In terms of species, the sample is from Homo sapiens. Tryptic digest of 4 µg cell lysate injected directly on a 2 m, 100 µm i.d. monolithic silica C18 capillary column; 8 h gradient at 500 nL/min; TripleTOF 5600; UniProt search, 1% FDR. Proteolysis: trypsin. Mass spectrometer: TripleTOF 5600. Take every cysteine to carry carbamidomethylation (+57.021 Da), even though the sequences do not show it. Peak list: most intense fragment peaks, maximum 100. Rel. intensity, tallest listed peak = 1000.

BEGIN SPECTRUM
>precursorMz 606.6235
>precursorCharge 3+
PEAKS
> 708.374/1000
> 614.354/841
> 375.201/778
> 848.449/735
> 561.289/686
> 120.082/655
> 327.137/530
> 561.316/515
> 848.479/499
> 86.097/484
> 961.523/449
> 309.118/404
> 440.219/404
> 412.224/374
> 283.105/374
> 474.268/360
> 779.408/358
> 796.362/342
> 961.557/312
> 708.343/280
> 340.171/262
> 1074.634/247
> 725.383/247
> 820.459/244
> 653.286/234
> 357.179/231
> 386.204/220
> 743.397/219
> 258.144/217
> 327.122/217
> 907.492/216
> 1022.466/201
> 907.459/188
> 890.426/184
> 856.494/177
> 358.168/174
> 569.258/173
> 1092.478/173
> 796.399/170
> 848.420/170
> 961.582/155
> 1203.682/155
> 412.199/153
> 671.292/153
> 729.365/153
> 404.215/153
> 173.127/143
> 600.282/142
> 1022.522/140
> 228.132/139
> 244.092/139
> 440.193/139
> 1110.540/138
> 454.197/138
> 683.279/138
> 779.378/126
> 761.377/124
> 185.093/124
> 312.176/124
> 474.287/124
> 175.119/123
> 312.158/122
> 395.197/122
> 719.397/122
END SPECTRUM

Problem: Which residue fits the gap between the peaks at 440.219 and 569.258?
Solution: Measured gap 129.039 versus residue mass 129.043: a match to glutamate (E).

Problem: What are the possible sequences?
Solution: [-17.0265]-QTNLENLDQAFSVAER (very strong)

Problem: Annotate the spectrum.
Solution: 86.097 imm L/I, 120.082 imm F, 175.119 y1, 185.093 a2, 258.144 internal SVA, 309.118 b3-H2O, 357.179 internal NLE, 358.168 y3-NH3, 375.201 y3, 412.224 a4, 440.219 b4, 474.268 y4, 561.289 y5, 569.258 b5, 708.374 y6, 779.408 y7, 796.399 b7, 890.426 y8-NH3, 907.459 y8, 1092.478 b10-H2O